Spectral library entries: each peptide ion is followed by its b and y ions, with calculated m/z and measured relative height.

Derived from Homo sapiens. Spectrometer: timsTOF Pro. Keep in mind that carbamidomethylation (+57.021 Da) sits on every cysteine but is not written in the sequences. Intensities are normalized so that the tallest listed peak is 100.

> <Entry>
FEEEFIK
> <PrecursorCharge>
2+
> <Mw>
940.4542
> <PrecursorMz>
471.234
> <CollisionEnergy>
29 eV
mz:260.20 ab:100.00 <y2>
mz:277.12 ab:35.72 <b2>
mz:406.16 ab:39.50 <b3>
mz:407.27 ab:25.22 <y3>
mz:535.20 ab:50.83 <b4>
mz:536.31 ab:5.04 <y4>
mz:665.35 ab:40.33 <y5>
mz:794.39 ab:70.61 <y6>
$$$$

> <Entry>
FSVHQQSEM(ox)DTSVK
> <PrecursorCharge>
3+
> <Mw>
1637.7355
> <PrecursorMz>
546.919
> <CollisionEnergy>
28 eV
mz:333.21 ab:94.82 <y3>
mz:549.29 ab:42.97 <y5>
mz:696.32 ab:57.03 <y6>
mz:702.82 ab:57.76 <y12++>
mz:727.35 ab:91.11 <b6>
mz:746.34 ab:31.86 <y13++>
mz:912.40 ab:100.00 <y8>
mz:943.43 ab:88.13 <b8>
mz:1040.46 ab:20.74 <y9>
mz:1168.52 ab:31.10 <y10>
$$$$

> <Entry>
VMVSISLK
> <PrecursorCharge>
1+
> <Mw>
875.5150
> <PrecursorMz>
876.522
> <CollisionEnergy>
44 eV
mz:347.23 ab:100.00 <y3>
mz:417.22 ab:72.46 <b4>
mz:547.34 ab:89.89 <y5>
mz:617.33 ab:37.62 <b6>
mz:777.45 ab:30.27 <y7>
$$$$

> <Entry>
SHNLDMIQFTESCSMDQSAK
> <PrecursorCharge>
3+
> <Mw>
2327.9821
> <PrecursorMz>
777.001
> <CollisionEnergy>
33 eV
mz:339.14 ab:53.47 <b3>
mz:594.28 ab:96.14 <b10++>
mz:698.29 ab:100.00 <b6>
mz:766.34 ab:24.80 <y7>
mz:811.38 ab:76.76 <b7>
mz:939.44 ab:50.39 <b8>
mz:1013.40 ab:38.77 <y9>
mz:1086.50 ab:33.33 <b9>
mz:1142.45 ab:80.62 <y10>
mz:1243.49 ab:62.79 <y11>
mz:1316.59 ab:46.51 <b11>
$$$$

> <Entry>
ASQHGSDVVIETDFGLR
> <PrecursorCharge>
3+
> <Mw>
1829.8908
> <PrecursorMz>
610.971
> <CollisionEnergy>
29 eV
mz:287.14 ab:4.86 <b3>
mz:288.20 ab:3.28 <y2>
mz:342.14 ab:4.82 <b7++>
mz:345.22 ab:7.67 <y3>
mz:391.68 ab:11.85 <b8++>
mz:419.21 ab:6.65 <y7++>
mz:424.19 ab:11.25 <b4>
mz:441.21 ab:14.40 <b9++>
mz:475.75 ab:7.33 <y8++>
mz:481.22 ab:6.86 <b5>
mz:492.29 ab:29.71 <y4>
mz:497.75 ab:2.13 <b10++>
mz:562.27 ab:5.97 <b11++>
mz:568.25 ab:3.45 <b6>
mz:607.32 ab:18.58 <y5>
mz:612.80 ab:2.86 <b12++>
mz:670.31 ab:4.09 <b13++>
mz:683.27 ab:30.62 <b7>
mz:708.37 ab:91.85 <y6>
mz:743.84 ab:4.09 <b14++>
mz:772.89 ab:4.94 <y14++>
mz:782.34 ab:100.00 <b8>
mz:836.92 ab:4.52 <y15++>
mz:837.41 ab:65.72 <y7>
mz:881.41 ab:92.82 <b9>
mz:950.49 ab:50.78 <y8>
mz:994.50 ab:10.19 <b10>
mz:1049.56 ab:3.24 <y9>
mz:1123.54 ab:5.33 <b11>
mz:1339.61 ab:5.24 <b13>
$$$$

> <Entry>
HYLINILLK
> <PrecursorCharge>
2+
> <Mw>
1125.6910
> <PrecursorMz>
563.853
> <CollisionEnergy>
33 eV
mz:414.21 ab:100.00 <b3>
mz:641.34 ab:71.83 <b5>
mz:754.42 ab:57.28 <b6>
mz:826.58 ab:33.64 <y7>
mz:989.64 ab:39.99 <y8>
$$$$